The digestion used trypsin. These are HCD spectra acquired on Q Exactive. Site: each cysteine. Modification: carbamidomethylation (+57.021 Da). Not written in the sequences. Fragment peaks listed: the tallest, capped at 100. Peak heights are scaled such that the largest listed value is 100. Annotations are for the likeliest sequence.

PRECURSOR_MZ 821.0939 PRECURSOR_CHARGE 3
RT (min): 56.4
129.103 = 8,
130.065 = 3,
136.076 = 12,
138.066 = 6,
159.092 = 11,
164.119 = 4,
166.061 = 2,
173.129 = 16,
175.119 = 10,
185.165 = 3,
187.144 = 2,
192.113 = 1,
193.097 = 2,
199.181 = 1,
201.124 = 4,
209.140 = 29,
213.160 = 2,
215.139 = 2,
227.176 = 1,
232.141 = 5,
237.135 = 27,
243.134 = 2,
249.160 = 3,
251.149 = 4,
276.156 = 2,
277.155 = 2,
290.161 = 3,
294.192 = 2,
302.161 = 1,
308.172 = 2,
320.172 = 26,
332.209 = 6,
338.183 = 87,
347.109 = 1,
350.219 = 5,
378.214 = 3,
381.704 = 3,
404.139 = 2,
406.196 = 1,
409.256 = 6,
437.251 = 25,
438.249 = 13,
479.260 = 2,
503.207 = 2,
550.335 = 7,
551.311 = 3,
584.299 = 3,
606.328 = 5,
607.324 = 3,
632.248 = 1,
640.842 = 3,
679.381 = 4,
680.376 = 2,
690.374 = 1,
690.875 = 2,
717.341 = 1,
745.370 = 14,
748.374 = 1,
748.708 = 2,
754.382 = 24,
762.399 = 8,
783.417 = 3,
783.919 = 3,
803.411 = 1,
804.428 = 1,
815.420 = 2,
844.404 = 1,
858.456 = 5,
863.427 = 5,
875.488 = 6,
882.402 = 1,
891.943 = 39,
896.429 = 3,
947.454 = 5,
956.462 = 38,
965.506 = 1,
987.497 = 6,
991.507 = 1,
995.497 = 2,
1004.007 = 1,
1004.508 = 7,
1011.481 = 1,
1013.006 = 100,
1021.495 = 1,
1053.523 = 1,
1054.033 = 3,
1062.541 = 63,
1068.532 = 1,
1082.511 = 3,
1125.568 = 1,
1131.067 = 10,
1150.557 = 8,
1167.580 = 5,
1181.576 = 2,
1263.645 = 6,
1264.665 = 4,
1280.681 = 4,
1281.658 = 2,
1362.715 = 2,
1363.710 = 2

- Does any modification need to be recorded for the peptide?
  No, none to report.

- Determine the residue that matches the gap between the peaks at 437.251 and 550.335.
  They sit 113.084 apart, and that matches leucine or isoleucine (L/I) (residue mass 113.084).

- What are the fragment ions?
    175.12 y(1)
  232.14 y(2)
  551.31 y(4)
  276.16 y(4)++
  762.40 y(6)
  381.70 y(6)++
  875.49 y(7)
  438.25 y(7)++
  1167.58 y(9)
  584.30 y(9)++
  1280.68 y(10)
  640.84 y(10)++
  690.37 y(11)++
  783.42 y(12)++
  863.43 y(13)++
  891.94 y(14)++
  956.46 y(15)++
  1013.01 y(16)++
  1062.54 y(17)++
  1131.07 y(18)++
  754.38 y(18)+++
  201.12 b(2)
  338.18 b(3)
  437.25 b(4)
  550.34 b(5)
  679.38 b(6)
  896.43 b(8)
  1082.51 b(9)
  1181.58 b(10)
  745.37 y(6)-NH3
  858.46 y(7)-NH3
  987.50 y(8)-NH3
  1150.56 y(9)-NH3
  1263.65 y(10)-NH3
  1362.72 y(11)-NH3
  1004.01 y(16)-H2O++
  1053.52 y(17)-H2O++
  1054.03 y(17)-NH3++
  320.17 b(3)-H2O
  947.45 b(16)-NH3++
  173.13 a(2)
  409.26 a(4)
  815.42 precursor-NH3+++
  185.17 VL-CO internal
  209.14 HV-CO internal
  213.16 VL internal
  215.14 LE-CO internal
  237.14 HV internal
  243.13 LE internal
  249.16 LY-CO internal
  251.15 LH internal
  277.16 LY internal
  350.22 LHV internal
  404.14 GCW internal
  406.20 LYE internal
  479.26 HVLE internal
  503.21 GCWV internal
  136.08 Y immonium
  159.09 W immonium
  783.92 y(12)++ 13C
  1363.71 y(11)-NH3 13C

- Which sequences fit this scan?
  SLHVLEGCWVLYELPNYRGR
How sure: high